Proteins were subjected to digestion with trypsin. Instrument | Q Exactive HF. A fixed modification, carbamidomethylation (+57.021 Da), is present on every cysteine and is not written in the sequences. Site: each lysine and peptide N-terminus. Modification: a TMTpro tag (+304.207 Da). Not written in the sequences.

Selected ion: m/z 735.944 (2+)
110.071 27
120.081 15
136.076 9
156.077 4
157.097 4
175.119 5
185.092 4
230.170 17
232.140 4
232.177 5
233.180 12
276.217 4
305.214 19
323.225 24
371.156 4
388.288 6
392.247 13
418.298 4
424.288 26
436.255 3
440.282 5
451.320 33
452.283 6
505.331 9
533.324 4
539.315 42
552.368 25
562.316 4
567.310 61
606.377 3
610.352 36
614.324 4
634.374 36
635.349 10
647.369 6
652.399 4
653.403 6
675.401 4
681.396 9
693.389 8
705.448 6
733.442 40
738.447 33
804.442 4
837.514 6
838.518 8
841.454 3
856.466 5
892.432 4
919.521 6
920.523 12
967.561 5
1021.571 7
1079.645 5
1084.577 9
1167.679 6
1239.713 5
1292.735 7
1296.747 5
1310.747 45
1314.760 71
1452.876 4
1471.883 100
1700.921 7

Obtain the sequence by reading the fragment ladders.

The precursor sits at m/z 735.944 with charge 2+, so the neutral mass is 1469.873 Da.

Starting from water plus a proton (19.018), the y series reads from the C-terminus:
y1 451.320: +432.302 = K(+304.21)
y2 552.368: +101.048 = T
y3 738.447: +186.079 = W
y4 837.514: +99.067 = V
y6 1079.645: +242.131 = a mass that would fit E + L/I
Subtracting the last y ion from MH+: 391.24 = S with the terminal +304.21

b series, N-terminal end first, starting from the mass of a proton (1.007):
b1 392.247: +391.240 = S with the terminal +304.21
b2 505.331: +113.084 = L/I
b3 634.374: +129.043 = E
b4 733.442: +99.068 = V
b5 919.521: +186.079 = W
Between the last b ion and the whole peptide (MH+ - H2O): 533.35 = a mass that would fit K(+304.21) + T

We match the spectrum to SLEVWTK, calculated mass 1469.874 Da. The ladders do not distinguish L from I.

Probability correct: 99%
Peak identities: y1 451.320, y2 552.368, y3 738.447, y4 837.514, y6 1079.645, b1 392.247, b2 505.331, b3 634.374, b4 733.442, b5 919.521, a3 606.377, a4 705.448, tag ion 305.214